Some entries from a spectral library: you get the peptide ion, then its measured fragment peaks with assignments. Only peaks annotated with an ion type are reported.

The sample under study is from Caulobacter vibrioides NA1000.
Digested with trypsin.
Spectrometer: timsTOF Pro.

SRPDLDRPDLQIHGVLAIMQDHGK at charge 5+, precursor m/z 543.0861
	260.106 -- 433 int(MQ)
	341.195 -- 1188 b3
	358.161 -- 1903 y6(2+)
	454.226 -- 354 int(PDLQ)
	456.219 -- 1549 b4
	512.193 -- 610 int(MQDH)
	526.758 -- 709 b9(2+)
	566.269 -- 1411 y5-H2O
	567.252 -- 617 y5-NH3
	569.299 -- 833 b5
	583.304 -- 518 b10(2+)
	584.280 -- 2769 y5
	647.335 -- 1707 b11(2+)
	684.318 -- 440 b6
	697.299 -- 453 y6-H2O
	715.312 -- 2244 y6
	773.909 -- 453 y14(2+)
	1406.724 -- 1043 b12
	1600.810 -- 10000 b14
	1699.886 -- 5693 b15
	1812.972 -- 6357 b16
Posterior probability: 0.99

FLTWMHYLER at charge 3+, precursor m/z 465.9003
	304.160 -- 835 y2
	362.209 -- 1005 b3
	509.229 -- 3152 y7-NH3(2+)
	517.745 -- 954 y7(2+)
	568.273 -- 2505 y8(2+)
	580.311 -- 10000 y4
	615.807 -- 835 y9-H2O(2+)
	661.319 -- 784 b5-H2O
	717.366 -- 7495 y5
	831.376 -- 818 y6-NH3
	848.406 -- 4021 y6
	1034.474 -- 767 y7
Posterior probability: 0.99